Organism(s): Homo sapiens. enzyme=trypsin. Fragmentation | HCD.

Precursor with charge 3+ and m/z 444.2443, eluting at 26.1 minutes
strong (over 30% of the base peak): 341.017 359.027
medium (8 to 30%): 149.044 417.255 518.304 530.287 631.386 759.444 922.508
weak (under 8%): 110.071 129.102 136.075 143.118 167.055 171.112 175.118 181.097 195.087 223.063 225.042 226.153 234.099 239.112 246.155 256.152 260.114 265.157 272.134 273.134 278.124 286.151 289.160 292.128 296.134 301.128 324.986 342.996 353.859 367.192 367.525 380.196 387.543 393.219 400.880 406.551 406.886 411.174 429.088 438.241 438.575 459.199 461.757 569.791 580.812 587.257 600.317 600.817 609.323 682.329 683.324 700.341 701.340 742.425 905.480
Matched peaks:
- y1, 175.118
- y2, 289.160
- y3, 417.255
- y4, 518.304
- y5, 631.386
- y6, 759.444
- y7, 922.508
- y7²⁺, 461.757
- y8²⁺, 530.287
- y8³⁺, 353.859
- y9²⁺, 580.812
- y9³⁺, 387.543
- y10²⁺, 609.323
- y10³⁺, 406.551
- b2, 171.112
- b6, 700.341
- y2-NH3, 272.134
- y6-NH3, 742.425
- y7-NH3, 905.480
- y10-H2O²⁺, 600.317
- b6-H2O, 682.329
- a2, 143.118
- precursor-H2O³⁺, 438.241
- int. GTH-H2O, 278.124
- int. GTH, 296.134
- int. GTHY, 459.199
- imm(H), 110.071
- imm(Y), 136.075
- y10³⁺ M+1, 406.886
- precursor-H2O³⁺ M+1, 438.575
- y10-H2O²⁺ M+1, 600.817
Peptide call: LGTHYQITKNR (prob. 99%)
Elemental formula: C58H95N19O17
Precursor mass error: -3.2 ppm
Bond coverage: 10 of 10
Protein match: Protein O-glucosyltransferase 1 (POGLUT1, Q8NBL1)
Species: Homo sapiens